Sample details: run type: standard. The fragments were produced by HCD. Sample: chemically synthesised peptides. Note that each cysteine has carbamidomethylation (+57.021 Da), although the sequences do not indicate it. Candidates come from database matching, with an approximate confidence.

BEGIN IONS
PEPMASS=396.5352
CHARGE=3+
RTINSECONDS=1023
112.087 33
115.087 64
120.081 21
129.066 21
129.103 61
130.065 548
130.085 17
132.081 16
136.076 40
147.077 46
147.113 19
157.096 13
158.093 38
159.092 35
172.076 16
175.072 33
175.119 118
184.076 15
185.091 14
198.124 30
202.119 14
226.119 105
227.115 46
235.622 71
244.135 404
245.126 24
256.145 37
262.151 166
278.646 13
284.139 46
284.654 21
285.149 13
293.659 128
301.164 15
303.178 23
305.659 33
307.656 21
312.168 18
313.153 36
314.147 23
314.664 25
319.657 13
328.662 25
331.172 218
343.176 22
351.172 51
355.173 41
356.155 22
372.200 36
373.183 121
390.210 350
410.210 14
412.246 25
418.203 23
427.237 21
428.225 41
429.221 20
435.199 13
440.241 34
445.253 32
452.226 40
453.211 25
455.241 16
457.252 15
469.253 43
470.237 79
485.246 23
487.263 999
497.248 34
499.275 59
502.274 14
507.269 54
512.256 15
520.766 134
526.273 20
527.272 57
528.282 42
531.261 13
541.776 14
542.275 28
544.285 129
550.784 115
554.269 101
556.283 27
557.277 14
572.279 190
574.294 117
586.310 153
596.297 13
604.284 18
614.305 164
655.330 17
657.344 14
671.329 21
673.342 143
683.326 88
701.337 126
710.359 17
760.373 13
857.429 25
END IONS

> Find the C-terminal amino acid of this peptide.
R = arginine.

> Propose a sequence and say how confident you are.
SSRPWSPQSR
Certainty: high, 99%

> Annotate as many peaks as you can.
175.119 y1
262.151 y2
390.210 y3
487.263 y4
244.135 y4^2
574.294 y5
760.373 y6
857.429 y7
429.221 y7^2
507.269 y8^2
550.784 y9^2
175.072 b2
331.172 b3
428.225 b4
614.305 b5
307.656 b5^2
701.337 b6
351.172 b6^2
158.093 y1-NH3
245.126 y2-NH3
372.200 y3-H2O
373.183 y3-NH3
469.253 y4-H2O
470.237 y4-NH3
235.622 y4-NH3^2
556.283 y5-H2O
278.646 y5-H2O^2
541.776 y9-H2O^2
542.275 y9-NH3^2
314.147 b3-NH3
596.297 b5-H2O
683.326 b6-H2O
147.077 a2
303.178 a3
586.310 a5
673.342 a6
157.096 internal SP-CO
185.091 internal SP
198.124 internal PQ-CO
226.119 internal PQ
256.145 internal PW-CO
284.139 internal PW
313.153 internal SPQ
440.241 internal RPW
527.272 internal SRPW
112.087 immonium R-NH3
159.092 immonium W

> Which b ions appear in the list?
b2, b3, b4, b5 and b6.

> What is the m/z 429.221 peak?
That peak, m/z 429.221, is y7^2: the last 7 residues (PWSPQSR), charge 2+.

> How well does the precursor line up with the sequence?
Calc. m/z 396.5354, error -0.5 ppm.

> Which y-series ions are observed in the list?
y1, y2, y3, y4, y5, y6, y7, y8 and y9.